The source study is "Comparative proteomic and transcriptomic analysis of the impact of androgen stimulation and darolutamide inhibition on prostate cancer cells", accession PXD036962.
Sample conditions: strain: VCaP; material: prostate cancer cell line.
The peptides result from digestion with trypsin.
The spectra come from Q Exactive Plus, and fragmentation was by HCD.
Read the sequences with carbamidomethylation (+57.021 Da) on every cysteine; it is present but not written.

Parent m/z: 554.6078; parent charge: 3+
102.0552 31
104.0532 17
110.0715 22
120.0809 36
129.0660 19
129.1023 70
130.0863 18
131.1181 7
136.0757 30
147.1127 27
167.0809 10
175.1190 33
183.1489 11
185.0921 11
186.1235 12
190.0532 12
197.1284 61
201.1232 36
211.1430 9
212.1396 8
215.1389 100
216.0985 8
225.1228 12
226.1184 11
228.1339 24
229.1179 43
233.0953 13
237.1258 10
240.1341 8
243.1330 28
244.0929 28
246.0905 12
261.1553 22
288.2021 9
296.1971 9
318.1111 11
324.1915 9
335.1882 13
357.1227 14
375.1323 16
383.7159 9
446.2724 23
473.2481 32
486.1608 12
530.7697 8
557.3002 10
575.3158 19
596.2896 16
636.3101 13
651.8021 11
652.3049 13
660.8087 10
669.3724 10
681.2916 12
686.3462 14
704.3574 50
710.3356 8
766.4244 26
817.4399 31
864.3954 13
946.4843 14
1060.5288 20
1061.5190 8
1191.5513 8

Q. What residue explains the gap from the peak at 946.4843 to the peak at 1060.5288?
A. A difference of 114.0445 is observed; it matches asparagine (N), residue mass 114.0429.

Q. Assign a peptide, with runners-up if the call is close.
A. {"EIVEMNEIEEGKNK": "99%"}

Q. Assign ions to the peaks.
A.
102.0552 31 a1
104.0532 17 imm. M
110.0715 22 none
120.0809 36 none
129.0660 19 none
129.1023 70 y1-H2O
130.0863 18 y1-NH3
131.1181 7 none
136.0757 30 none
147.1127 27 y1
167.0809 10 none
175.1190 33 none
183.1489 11 none
185.0921 11 none
186.1235 12 int. GK
190.0532 12 none
197.1284 61 none
201.1232 36 int. VE-CO
211.1430 9 none
212.1396 8 none
215.1389 100 a2
216.0985 8 int. NE-CO
225.1228 12 b2-H2O
226.1184 11 none
228.1339 24 none
229.1179 43 int. VE
233.0953 13 none
237.1258 10 none
240.1341 8 none
243.1330 28 b2
244.0929 28 int. NE
246.0905 12 int. MN
261.1553 22 y2
288.2021 9 none
296.1971 9 none
318.1111 11 none
324.1915 9 b3-H2O
335.1882 13 none
357.1227 14 int. EMN-H2O
375.1323 16 int. EMN
383.7159 9 none
446.2724 23 y4
473.2481 32 none
486.1608 12 none
530.7697 8 y9++
557.3002 10 y5-H2O
575.3158 19 y5
596.2896 16 y10++
636.3101 13 none
651.8021 11 y11-H2O++
652.3049 13 y11-H2O++ isotope
660.8087 10 y11++
669.3724 10 none
681.2916 12 none
686.3462 14 y6-H2O
704.3574 50 y6
710.3356 8 y12++
766.4244 26 none
817.4399 31 y7
864.3954 13 none
946.4843 14 y8
1060.5288 20 y9
1061.5190 8 none
1191.5513 8 none

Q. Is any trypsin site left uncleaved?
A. 1: after K12.

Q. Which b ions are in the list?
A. b2.

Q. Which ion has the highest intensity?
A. At m/z 215.1389: a2, corresponding to the first 2 residues (EI), charge 1+, minus CO.

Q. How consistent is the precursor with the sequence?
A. The computed m/z is 554.6065; the error is therefore +2.3 ppm.